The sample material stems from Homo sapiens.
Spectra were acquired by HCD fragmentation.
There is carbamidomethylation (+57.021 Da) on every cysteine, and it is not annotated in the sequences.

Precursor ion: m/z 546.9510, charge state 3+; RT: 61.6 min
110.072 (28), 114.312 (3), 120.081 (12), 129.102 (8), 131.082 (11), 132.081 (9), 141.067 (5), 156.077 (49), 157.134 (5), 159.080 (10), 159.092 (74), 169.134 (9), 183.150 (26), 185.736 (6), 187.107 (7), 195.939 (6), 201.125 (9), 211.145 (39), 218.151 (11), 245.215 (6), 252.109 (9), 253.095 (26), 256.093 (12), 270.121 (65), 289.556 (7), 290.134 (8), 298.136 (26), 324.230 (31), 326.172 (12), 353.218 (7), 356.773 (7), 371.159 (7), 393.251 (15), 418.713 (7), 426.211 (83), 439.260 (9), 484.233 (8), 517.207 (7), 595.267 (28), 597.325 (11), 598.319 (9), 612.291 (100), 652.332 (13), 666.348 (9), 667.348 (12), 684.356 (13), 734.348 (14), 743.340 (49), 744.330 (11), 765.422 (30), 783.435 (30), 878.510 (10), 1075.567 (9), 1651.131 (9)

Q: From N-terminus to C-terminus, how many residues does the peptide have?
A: A total of 15 residues.

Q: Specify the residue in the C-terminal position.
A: Histidine (H)

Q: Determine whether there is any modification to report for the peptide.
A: None.

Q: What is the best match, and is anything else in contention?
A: ASDPLLSVLMWGVNH
Match probability: 99%

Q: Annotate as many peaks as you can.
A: {"y5": 612.291, "y4": 426.211, "W immonium": 159.092, "y2": 270.121, "y6": 743.340, "y1": 156.077, "int PL": 211.145, "int PLL": 324.230, "b8-H2O": 765.422, "b8": 783.435, "H immonium": 110.072, "y5-NH3": 595.267, "int PL-CO": 183.150, "y2-NH3": 253.095, "y5-NH3^2+": 298.136, "b7": 684.356, "b3-H2O": 256.093, "int DPL": 326.172, "a2": 131.082, "b6": 597.325, "b9-H2O": 878.510, "int DPLL": 439.260, "y2-H2O": 252.109, "b7-H2O": 666.348, "int LS": 201.125, "b5": 484.233, "b4": 371.159, "int SV": 187.107, "b2-H2O": 141.067}